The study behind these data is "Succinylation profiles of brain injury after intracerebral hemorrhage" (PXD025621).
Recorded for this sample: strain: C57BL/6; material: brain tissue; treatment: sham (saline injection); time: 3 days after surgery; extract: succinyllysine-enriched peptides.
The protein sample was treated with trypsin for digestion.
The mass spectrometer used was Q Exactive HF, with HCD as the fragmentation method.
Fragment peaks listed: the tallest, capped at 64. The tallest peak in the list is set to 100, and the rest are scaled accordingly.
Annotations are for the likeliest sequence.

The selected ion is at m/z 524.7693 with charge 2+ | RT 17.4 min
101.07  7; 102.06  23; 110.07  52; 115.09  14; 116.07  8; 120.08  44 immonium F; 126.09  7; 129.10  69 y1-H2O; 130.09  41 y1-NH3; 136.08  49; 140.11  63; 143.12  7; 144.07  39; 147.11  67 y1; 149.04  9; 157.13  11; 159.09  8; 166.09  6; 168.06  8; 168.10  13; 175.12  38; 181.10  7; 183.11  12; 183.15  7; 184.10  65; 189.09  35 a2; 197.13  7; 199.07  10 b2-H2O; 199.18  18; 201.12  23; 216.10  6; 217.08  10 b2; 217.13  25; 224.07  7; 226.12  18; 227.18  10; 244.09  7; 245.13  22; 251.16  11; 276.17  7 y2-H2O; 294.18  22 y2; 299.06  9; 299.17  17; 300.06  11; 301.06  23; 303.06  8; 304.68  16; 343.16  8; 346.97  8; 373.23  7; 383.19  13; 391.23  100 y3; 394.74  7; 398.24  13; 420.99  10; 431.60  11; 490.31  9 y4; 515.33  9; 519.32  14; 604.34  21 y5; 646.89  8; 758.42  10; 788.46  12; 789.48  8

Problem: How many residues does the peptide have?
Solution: The peptide has 8 residues.

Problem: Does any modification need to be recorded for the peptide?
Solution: Yes, it carries succinylation on K3.

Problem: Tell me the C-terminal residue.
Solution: K, lysine.

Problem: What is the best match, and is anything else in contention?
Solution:
1. DTK[Succinyl]NVPFK: confident

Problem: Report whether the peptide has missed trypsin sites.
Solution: Zero.

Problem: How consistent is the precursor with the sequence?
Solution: The error is +0.4 ppm, given a calculated m/z of 524.7691.

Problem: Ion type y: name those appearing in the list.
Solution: y1, y2, y3, y4 and y5.

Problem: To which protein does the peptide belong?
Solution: Stress-70 protein, mitochondrial (Hspa9, P38647), residues 136 to 143.